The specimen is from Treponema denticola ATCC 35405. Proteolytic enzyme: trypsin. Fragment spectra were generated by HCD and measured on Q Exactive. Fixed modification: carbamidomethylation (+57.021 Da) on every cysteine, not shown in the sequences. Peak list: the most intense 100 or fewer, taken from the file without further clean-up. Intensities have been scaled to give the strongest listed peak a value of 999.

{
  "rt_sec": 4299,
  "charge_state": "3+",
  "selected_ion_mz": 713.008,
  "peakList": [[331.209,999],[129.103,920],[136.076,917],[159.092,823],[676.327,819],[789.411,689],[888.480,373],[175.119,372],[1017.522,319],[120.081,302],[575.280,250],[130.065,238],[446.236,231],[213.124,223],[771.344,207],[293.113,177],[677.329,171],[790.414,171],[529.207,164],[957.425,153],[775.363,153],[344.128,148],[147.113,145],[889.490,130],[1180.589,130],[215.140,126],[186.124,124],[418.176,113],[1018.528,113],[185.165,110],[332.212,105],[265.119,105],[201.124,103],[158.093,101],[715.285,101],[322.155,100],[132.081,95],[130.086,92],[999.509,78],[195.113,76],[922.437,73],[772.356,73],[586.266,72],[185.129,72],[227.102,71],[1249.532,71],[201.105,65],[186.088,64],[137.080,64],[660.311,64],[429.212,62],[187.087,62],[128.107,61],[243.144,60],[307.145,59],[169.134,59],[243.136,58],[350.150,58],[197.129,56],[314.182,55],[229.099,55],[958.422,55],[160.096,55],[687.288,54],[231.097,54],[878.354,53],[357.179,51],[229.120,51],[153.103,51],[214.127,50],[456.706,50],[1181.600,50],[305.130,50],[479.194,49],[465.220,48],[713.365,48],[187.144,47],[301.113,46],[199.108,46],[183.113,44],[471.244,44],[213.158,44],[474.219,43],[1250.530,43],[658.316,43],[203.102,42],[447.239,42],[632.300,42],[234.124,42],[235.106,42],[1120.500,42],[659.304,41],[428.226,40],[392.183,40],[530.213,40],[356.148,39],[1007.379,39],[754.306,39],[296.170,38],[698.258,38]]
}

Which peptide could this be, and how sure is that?
GGKPMDGQWYEVITEDGVR (99%)

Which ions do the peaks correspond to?
immonium Y (136.076); immonium Y isotope (137.080); y_1-NH3 (158.093); immonium W (159.092); immonium W isotope (160.096); y_1 (175.119); internal VI-CO (185.165); internal GQ (186.088); internal GK (186.124); internal IT-CO (187.144); internal IT-H2O (197.129); internal PM-CO (201.105); internal EV-CO (201.124); internal TE-CO (203.102); internal VI (213.158); internal IT (215.140); internal PM (229.099); internal EV (229.120); internal TE (231.097); b_3 (243.144); internal YE-CO (265.119); internal YE (293.113); internal DGQ (301.113); y_3-NH3 (314.182); internal WY-CO (322.155); y_3 (331.209); y_3 isotope (332.212); internal PMD (344.128); internal WY (350.150); internal YEV (392.183); y_4-H2O (428.226); y_4-NH3 (429.212); y_4 (446.236); y_4 isotope (447.239); b_5 (471.244); internal WYE (479.194); internal PMDGQ (529.207); internal PMDGQ isotope (530.213); y_5 (575.280); b_6 (586.266); y_6-H2O (658.316); y_6-NH3 (659.304); y_6 (676.327); y_6 isotope (677.329); internal PMDGQW (715.285); b_8 (771.344); y_7 (789.411); y_7 isotope (790.414); y_8 (888.480); y_8 isotope (889.490); b_9 (957.425); b_9 isotope (958.422); y_9-H2O (999.509); y_9 (1017.522); y_9 isotope (1018.528); b_10 (1120.500); y_10 (1180.589); y_10 isotope (1181.600); b_11 (1249.532); b_11 isotope (1250.530)